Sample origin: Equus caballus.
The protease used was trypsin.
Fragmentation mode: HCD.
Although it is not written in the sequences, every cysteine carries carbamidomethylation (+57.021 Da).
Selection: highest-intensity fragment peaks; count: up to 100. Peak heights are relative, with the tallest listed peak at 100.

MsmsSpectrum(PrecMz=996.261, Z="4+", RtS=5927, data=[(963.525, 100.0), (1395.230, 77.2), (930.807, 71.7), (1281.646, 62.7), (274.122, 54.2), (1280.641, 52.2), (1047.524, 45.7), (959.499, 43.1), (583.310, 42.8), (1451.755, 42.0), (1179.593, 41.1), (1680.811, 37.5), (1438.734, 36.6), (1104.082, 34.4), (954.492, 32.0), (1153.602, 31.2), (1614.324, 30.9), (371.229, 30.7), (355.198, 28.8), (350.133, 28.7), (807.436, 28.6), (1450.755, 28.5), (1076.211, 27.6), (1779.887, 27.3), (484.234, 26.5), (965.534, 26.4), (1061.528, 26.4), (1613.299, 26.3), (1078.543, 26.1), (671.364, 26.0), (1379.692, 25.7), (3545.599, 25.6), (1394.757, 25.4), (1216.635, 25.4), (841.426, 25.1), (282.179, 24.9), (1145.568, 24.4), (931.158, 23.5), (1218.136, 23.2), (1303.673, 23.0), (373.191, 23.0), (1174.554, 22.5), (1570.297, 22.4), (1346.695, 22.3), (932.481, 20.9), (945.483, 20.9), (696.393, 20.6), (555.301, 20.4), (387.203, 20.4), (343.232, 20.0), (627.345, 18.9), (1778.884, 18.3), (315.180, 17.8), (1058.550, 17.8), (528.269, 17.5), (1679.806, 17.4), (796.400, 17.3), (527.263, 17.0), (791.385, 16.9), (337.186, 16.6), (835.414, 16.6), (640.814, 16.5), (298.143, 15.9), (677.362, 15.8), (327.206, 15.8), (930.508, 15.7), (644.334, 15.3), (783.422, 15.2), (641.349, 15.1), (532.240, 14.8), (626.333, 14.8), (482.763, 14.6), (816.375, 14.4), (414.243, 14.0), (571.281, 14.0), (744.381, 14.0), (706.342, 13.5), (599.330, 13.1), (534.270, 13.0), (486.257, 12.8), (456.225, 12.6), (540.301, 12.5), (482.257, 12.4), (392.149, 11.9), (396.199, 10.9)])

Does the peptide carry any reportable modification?
Yes, specifically deamidation on N22.

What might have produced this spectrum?
ATVVCLISDFSPSGLEVIWKVN(deam)DAVTTDGVQTTRSSK
ID confidence: 0.90
Could also be: nothing close

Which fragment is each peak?
274.122 int(CL), 315.180 int(WK), 343.232 a4, 350.133 int(SDF), 355.198 int(PSGL), 371.229 b4, 373.191 int(VCL), 387.203 int(CLI), 482.257 y9 2+, 482.763 y9 2+ iso1, 583.310 int(PSGLEV), 626.333 b6-H2O, 640.814 y12 2+, 644.334 b6, 807.436 y7, 945.483 y18-H2O 2+, 954.492 y18 2+, 959.499 b9, 963.525 y9, 1047.524 y19 2+, 1061.528 y10-NH3, 1078.543 y10, 1104.082 y20 2+, 1153.602 y21 2+, 1179.593 y11, 1218.136 y22 2+, 1280.641 y12, 1281.646 y12 iso1, 1346.695 y25 2+, 1379.692 y13, 1395.230 y26 2+, 1438.734 y27 2+, 1450.755 y14, 1451.755 y14 iso1, 1613.299 y30 2+, 1680.811 y16, 1779.887 y17

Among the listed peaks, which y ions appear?
y7, y9, y10, y11, y12, y13, y14, y16, y17, y18, y19, y20, y21, y22, y25, y26, y27 and y30.